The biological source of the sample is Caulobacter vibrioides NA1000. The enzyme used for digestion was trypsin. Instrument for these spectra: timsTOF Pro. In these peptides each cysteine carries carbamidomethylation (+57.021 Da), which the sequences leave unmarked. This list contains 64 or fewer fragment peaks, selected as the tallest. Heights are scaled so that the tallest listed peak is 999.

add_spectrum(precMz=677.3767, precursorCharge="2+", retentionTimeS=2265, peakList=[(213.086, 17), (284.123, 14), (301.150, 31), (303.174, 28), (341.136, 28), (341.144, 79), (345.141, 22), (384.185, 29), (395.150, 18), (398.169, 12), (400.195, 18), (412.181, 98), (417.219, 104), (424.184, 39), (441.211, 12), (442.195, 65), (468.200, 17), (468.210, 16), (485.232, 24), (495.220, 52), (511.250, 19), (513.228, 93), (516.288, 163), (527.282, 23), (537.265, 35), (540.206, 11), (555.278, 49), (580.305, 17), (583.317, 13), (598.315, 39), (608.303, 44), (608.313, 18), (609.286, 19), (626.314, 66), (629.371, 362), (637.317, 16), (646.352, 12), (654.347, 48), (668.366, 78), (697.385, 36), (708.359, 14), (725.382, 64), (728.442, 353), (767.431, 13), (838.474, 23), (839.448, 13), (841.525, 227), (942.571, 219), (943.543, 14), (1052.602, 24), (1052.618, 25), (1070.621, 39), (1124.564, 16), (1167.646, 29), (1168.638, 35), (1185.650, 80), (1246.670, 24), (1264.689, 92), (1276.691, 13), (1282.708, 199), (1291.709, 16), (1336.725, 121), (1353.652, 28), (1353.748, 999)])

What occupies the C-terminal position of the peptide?
Arginine (R)

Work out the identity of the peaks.
- 303.174: y3 +GAR
- 417.219: y4 +N
- 516.288: y5 +V
- 629.371: y6 +L
- 728.442: y7 +V
- 841.525: y8 +L
- 942.571: y9 +T
- 1070.621: y10 +Q
- 1185.650: y11 +D
- 1282.708: y12 +P
- 284.123: b3 +APD
- 412.181: b4 +Q
- 513.228: b5 +T
- 626.314: b6 +L
- 725.382: b7 +V
- 838.474: b8 +L
- 400.195: y4-NH3
- 1052.618: y10-H2O
- 1167.646: y11-H2O
- 1168.638: y11-NH3
- 1264.689: y12-H2O
- 395.150: b4-NH3
- 495.220: b5-H2O
- 608.303: b6-H2O
- 609.286: b6-NH3
- 708.359: b7-NH3
- 384.185: a4
- 485.232: a5
- 598.315: a6
- 697.385: a7
- 668.366: precursor-H2O++
- 1353.748: precursor
- 213.086: internal-PD
- 341.144: internal-PDQ
- 345.141: internal-DQT
- 442.195: internal-PDQT
- 555.278: internal-PDQTL
- 654.347: internal-PDQTLV

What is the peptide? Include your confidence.
1. APDQTLVLVNGAR - almost certain

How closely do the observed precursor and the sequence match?
The expected m/z is 677.3779, making the error -1.7 ppm.

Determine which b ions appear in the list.
b3, b4, b5, b6, b7 and b8.

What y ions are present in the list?
y3, y4, y5, y6, y7, y8, y9, y10, y11 and y12.

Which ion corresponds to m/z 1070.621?
The ion observed at m/z 1070.621 is y10. It represents the last 10 residues (QTLVLVNGAR), charge 1+.